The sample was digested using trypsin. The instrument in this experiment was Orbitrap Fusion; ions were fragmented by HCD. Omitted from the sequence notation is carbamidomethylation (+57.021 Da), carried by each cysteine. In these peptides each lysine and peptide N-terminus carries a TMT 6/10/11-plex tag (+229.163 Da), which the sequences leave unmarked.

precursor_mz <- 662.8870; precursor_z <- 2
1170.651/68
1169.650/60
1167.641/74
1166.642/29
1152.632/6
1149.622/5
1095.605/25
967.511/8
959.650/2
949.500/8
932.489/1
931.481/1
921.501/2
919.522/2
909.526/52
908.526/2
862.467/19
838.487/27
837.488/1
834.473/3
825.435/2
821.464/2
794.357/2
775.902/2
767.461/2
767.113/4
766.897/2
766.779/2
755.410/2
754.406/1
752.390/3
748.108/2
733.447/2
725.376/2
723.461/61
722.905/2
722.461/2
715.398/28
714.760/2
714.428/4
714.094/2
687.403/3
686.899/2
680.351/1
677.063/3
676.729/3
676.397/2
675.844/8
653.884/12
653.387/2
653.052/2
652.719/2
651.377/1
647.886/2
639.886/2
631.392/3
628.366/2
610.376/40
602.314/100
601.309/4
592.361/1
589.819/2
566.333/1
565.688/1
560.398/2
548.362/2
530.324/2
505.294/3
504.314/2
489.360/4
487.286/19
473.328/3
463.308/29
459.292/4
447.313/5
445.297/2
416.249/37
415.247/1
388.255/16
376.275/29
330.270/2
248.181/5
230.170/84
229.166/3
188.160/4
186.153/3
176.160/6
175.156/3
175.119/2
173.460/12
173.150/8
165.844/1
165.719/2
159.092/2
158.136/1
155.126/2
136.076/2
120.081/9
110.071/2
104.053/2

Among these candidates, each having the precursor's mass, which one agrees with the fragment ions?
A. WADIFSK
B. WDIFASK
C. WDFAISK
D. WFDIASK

Choice A (WADIFSK).

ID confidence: 99%
Peak assignments:
y(1)	376.275
y(2)	463.308
y(3)	610.376
y(4)	723.461
y(5)	838.487
y(6)	909.526
b(1)	416.249
b(2)	487.286
b(3)	602.314
b(4)	715.398
b(5)	862.467
b(6)	949.500
y(2)-H2O	445.297
y(3)-H2O	592.361
y(5)-NH3	821.464
b(6)-H2O	931.481
a(1)	388.255
a(2)	459.292
a(4)	687.403
a(5)	834.473
a(6)	921.501
parent-H2O²⁺	653.884
immonium F	120.081
immonium W	159.092
cleaved tag	230.170
b(6)-H2O M+1	932.489